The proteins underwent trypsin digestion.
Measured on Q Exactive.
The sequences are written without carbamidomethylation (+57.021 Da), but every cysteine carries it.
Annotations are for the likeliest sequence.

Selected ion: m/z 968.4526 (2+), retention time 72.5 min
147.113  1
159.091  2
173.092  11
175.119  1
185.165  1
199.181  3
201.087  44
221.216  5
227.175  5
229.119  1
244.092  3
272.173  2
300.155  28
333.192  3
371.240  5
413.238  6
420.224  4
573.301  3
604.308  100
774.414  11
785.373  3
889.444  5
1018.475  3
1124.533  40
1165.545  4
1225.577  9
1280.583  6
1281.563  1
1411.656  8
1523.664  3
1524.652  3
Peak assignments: 147.113 -> y1, 333.192 -> y2, 420.224 -> y3, 604.308 -> y5, 774.414 -> y7, 889.444 -> y8, 1018.475 -> y9, 1165.545 -> y10, 1280.583 -> y11, 1523.664 -> y13, 201.087 -> b2, 300.155 -> b3, 413.238 -> b4, 173.092 -> a2, 229.119 -> EV internal, 244.092 -> NE internal, 159.091 -> imm(W)
ID: AEVLNEDFEN(deam)GIPSSWK, near certain
Modifications: deamidation on N10
Calculated mass: 1934.8898 Da
Precursor error: +0.4 ppm
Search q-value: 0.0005
Precursor neutral mass: 1934.891 Da
Residues the ladder does not order: A1-E2, N5-E6, G11-I12, P13-S14